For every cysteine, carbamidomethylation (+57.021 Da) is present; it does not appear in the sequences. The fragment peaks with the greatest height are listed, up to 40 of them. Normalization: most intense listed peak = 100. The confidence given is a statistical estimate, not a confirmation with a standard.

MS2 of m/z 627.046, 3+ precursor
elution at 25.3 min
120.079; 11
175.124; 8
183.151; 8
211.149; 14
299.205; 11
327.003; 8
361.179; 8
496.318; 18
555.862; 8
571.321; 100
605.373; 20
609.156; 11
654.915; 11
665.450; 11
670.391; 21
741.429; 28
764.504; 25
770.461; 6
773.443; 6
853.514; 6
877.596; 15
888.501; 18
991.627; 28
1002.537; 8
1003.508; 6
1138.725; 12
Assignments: {"361.179": "y3", "571.321": "y5", "670.391": "y6", "741.429": "y7", "888.501": "y8", "1002.537": "y9", "764.504": "b8", "877.596": "b9", "991.627": "b10", "496.318": "b10 2+", "605.373": "b12 2+", "654.915": "b13 2+", "853.514": "y16-NH3 2+", "120.079": "Imm-F"}
Putative peptide: VGVAKPIVINFAVPIADR (90%)
Calculated monoisotopic mass: 1878.1091 Da
Explained intensity: 74%
Bonds covered: 7 of 17
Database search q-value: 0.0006
Neutral mass: 1878.116 Da

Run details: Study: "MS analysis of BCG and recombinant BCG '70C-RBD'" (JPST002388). The study checks expression of a recombinant fusion protein (MPB70 C-terminal region with the SARS-CoV-2 spike receptor-binding domain) in Mycobacterium bovis BCG. Culture filtrate and cell lysate of parental BCG and recombinant BCG 70C-RBD were separated by SDS-PAGE, and bands near 40 and 60 kDa were analysed by LC-MS/MS. Sample conditions: organism: Mycobacterium bovis BCG; medium: Sauton medium; extract: SDS-PAGE gel band, in-gel trypsin digest. The digest was prepared with trypsin. Spectra were acquired on TripleTOF 5600.